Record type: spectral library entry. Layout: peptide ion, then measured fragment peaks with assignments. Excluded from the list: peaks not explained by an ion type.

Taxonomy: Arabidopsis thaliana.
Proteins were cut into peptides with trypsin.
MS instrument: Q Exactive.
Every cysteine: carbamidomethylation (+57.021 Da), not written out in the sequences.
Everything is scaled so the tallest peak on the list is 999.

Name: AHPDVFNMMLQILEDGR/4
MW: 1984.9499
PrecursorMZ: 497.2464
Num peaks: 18
347.167 350 y3
421.188 233 b4
476.207 999 y4
492.254 135 a5
520.253 565 b5
573.269 118 int. PDVFN
589.296 905 y5
667.321 292 b6
702.381 730 y6
781.372 474 b7
813.413 156 y7-17
830.439 334 y7
912.404 710 b8
943.526 268 y8
1026.420 227 b9-17
1043.444 585 b9
1074.554 201 y9
1156.530 235 b10
P(correct): 0.99

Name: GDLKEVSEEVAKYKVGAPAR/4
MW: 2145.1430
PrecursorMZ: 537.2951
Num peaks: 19
471.272 999 y5
495.301 386 y9^2+
530.819 798 y10^2+
532.790 236 p-18^4+
543.280 167 b5
570.342 572 y6
580.351 650 y11^2+
621.006 433 y17^3+
635.867 190 y12-18^2+
642.348 325 b6
644.876 553 y12^2+
698.437 252 y7
709.398 285 y13^2+
711.365 244 b7-18
729.381 129 b7
788.917 187 b14^2+
858.418 344 b8
861.503 451 y8
987.467 479 b9
P(correct): 0.99